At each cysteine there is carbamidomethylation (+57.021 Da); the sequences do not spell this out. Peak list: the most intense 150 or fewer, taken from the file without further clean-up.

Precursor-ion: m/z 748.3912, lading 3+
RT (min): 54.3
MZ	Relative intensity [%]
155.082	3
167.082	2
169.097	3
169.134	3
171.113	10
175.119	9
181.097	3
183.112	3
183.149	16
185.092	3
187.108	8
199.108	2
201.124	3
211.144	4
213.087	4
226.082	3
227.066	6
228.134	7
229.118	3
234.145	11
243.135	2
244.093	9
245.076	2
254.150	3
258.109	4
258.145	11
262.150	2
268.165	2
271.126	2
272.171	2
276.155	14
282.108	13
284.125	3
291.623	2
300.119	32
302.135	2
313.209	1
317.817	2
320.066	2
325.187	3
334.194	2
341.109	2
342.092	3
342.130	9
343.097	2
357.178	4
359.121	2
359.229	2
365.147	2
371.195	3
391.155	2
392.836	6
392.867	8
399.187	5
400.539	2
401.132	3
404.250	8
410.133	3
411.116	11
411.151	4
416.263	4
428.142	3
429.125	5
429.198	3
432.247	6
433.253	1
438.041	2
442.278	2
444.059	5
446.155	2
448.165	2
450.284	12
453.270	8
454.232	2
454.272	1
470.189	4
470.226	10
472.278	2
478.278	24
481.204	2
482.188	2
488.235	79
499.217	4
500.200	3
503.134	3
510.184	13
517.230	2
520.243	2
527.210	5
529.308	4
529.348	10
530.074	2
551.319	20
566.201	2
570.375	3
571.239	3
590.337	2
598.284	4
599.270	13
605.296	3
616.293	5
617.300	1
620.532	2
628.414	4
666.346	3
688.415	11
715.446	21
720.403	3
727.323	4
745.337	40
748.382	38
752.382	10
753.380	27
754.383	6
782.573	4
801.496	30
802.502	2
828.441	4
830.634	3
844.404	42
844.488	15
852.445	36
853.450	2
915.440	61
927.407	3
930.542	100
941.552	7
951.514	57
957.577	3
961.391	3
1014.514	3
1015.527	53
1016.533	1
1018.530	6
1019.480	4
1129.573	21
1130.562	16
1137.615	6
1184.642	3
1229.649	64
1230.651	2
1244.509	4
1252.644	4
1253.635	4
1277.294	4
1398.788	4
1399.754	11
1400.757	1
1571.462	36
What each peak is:
276.155  y2
488.235  y4
616.293  y5
745.337  y6
844.404  y7
915.440  y8
1014.514  y9
228.134  b2
478.278  b4
688.415  b6
801.496  b7
930.542  b8
1229.649  b11
1399.754  b13
258.145  y2-H2O
470.226  y4-H2O
598.284  y5-H2O
599.270  y5-NH3
727.323  y6-H2O
450.284  a4
167.082  int PS-H2O
171.113  int VA
183.149  int PL-CO
185.092  int PS
201.124  int VE-CO
211.144  int PL
213.087  int PD
227.066  int DE-H2O
229.118  int VE
243.135  int LE
245.076  int DE
258.109  int EQ
282.108  int PSD-H2O
284.125  int SDV-H2O
300.119  int PSD
302.135  int SDV
342.130  int PDE
357.178  int VEQ
399.187  int PSDV
453.270  int PLLE
454.232  int VEQP
470.189  int EQPD
454.272  int PLLE isotope
617.300  y5 isotope
802.502  b7 isotope
1230.651  b11 isotope
1400.757  b13 isotope
Top hit: LNLHPLLEPSDVAVEQPDEK, 99%
Modified residues: none
Calculated monoisotopic mass: 2242.1481 Da
Explained intensity: 50%
Bond coverage: 12 of 19
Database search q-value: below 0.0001
Organism: Schistosoma mansoni

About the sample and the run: This sample is of Schistosoma mansoni origin. Recorded for this sample: material: esophageal fragment; time: adult, 45 days after mouse infection. Digested with trypsin.